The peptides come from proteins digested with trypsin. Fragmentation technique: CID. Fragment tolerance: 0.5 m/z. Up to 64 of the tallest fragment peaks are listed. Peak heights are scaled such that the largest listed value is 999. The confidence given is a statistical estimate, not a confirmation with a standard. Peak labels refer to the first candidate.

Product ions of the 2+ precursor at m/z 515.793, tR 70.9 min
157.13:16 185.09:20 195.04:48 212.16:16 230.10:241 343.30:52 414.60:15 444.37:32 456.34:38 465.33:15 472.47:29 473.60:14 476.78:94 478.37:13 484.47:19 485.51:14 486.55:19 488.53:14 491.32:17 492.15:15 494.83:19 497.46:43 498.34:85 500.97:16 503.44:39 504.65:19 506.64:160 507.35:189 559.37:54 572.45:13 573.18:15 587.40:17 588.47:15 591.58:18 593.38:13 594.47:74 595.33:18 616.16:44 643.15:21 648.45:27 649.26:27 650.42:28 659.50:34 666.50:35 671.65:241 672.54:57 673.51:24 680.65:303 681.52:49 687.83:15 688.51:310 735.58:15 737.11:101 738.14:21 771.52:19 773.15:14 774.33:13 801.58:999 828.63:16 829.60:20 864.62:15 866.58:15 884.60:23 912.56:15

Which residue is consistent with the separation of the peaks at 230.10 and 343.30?
The step is 113.20; leucine or isoleucine (L/I) has residue mass 113.08 and matches it.

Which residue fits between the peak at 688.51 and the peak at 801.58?
Here the gap is 113.07, a match for leucine or isoleucine (L/I) with its residue mass of 113.08.

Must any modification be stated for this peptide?
Nope.

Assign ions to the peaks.
688.51 y6 | 801.58 y7 +I | 230.10 b2 +TQ | 343.30 b3 +I | 472.47 b4 +E | 884.60 b8 | 456.34 y8-18^2 | 506.64 parent-18^2

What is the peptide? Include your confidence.
TQIEDALIK (secure, 99%)

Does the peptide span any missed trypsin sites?
Missed sites: 0.

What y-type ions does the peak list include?
y6 and y7.

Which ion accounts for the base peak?
Peak at m/z 801.58, assigned y7: the last 7 residues (IEDALIK), charge 1+.